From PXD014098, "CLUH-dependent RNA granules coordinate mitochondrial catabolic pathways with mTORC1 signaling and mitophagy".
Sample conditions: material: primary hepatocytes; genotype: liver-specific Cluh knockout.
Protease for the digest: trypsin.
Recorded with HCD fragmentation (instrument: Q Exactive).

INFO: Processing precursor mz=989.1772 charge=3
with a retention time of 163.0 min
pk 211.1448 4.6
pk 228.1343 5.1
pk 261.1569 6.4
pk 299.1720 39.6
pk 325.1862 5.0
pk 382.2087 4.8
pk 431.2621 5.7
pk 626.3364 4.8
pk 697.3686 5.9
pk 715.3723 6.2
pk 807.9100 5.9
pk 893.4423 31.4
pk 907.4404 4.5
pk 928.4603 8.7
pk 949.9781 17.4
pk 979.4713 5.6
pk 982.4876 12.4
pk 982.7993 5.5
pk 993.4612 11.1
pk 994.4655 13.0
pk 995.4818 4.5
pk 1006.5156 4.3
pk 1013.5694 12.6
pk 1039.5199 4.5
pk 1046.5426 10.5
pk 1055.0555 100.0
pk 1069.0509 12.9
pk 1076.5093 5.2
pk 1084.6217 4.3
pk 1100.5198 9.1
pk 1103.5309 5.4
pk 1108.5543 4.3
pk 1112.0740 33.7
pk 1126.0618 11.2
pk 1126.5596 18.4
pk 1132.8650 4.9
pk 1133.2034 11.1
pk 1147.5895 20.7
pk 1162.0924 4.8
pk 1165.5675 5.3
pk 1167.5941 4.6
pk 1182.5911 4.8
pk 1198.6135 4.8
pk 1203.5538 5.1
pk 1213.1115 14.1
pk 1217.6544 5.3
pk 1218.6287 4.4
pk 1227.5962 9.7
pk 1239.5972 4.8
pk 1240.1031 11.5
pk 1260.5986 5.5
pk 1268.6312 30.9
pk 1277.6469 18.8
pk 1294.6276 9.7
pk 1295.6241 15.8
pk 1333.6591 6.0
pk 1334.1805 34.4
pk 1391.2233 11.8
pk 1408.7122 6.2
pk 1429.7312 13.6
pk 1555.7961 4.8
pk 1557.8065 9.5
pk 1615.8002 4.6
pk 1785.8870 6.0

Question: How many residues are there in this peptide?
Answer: Peptide length = 29 residues.

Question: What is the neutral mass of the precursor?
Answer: (m/z − 1.00728) × 3 = 2964.510 Da.

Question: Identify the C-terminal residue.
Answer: Residue: lysine (K).

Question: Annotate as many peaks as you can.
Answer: 261.1569: y2 | 431.2621: y4 | 1217.6544: y11 | 1429.7312: y13 | 715.3723: y13++ | 1557.8065: y15 | 807.9100: y16++ | 1785.8870: y18 | 893.4423: y18++ | 949.9781: y19++ | 1006.5156: y20++ | 1055.0555: y21++ | 1112.0740: y22++ | 1147.5895: y23++ | 1213.1115: y24++ | 1277.6469: y25++ | 1334.1805: y26++ | 299.1720: b3 | 1408.7122: b14 | 1046.5426: y21-NH3++ | 1268.6312: y25-H2O++ | 211.1448: internal-PI | 228.1343: internal-LN | 325.1862: internal-NPI

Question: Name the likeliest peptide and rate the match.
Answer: GQILT(+27.99)MANPIIGNGGAPDTTARDELGLNK, 0.90

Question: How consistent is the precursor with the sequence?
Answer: Since the calculated m/z is 989.1731, the error works out to +4.1 ppm.

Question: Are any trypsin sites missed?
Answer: 1 missed, following R22.